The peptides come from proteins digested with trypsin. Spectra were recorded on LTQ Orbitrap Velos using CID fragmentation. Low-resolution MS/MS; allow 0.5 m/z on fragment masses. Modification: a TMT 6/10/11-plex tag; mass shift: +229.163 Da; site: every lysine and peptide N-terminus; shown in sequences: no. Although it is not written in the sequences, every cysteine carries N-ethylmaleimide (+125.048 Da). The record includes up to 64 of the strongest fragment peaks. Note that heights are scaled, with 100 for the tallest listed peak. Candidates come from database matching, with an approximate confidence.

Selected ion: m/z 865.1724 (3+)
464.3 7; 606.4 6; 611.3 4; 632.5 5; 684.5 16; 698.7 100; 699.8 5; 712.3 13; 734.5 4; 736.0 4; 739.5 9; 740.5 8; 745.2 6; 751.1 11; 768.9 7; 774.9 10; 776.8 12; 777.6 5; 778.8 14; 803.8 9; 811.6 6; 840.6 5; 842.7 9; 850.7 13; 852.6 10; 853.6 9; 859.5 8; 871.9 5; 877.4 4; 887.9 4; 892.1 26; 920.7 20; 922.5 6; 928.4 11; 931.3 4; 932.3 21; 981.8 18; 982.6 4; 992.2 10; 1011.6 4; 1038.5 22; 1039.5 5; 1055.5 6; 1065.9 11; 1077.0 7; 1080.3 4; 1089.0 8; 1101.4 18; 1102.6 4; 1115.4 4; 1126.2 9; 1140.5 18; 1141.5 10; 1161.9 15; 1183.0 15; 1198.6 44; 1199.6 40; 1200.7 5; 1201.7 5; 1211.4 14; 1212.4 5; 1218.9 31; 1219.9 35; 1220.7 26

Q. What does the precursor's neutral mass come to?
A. Subtract 1.00728 from the m/z and multiply the result by 3: 2592.495 Da.

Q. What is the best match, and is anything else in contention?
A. YAFQIWKPLEQVITATAR - near certain

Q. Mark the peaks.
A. y11 at 1198.6, y12^2+ at 778.8, y14^2+ at 928.4, y15^2+ at 992.2, y16^2+ at 1065.9, b2 at 464.3, b3 at 611.3, b4 at 739.5, b5 at 852.6, b6 at 1038.5, b7^2+ at 698.7, b9^2+ at 803.8, b11^2+ at 932.3, b12^2+ at 981.8, y17^2+ or y10 at 1101.4, b6 isotope at 1039.5, y11 isotope at 1199.6